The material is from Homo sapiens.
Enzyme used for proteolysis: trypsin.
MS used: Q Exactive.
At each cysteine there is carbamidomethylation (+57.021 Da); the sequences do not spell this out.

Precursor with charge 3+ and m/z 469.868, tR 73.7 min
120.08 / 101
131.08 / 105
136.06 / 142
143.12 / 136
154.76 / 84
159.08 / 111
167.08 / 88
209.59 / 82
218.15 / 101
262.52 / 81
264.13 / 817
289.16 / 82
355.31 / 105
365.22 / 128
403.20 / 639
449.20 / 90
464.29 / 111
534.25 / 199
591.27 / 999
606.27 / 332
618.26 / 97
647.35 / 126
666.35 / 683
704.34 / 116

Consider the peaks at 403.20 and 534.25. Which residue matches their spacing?
The gap equals 131.05 and corresponds to methionine (M), which has a residue mass of 131.04.

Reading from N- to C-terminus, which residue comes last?
It is arginine (R).

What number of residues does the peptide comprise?
A total of 12 residues.

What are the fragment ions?
m/z 289.16: y2
m/z 403.20: y3
m/z 534.25: y4
m/z 591.27: y5
m/z 167.08: b2-98
m/z 264.13: b3-98
m/z 606.27: b6-98

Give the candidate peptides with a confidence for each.
S[Phospho]PPPMNLGMNNR
Confidence: very strong, 99%

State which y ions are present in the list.
y2, y3, y4 and y5.

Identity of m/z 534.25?
Identity of m/z 534.25: y4 - the last 4 residues (MNNR), charge 1+.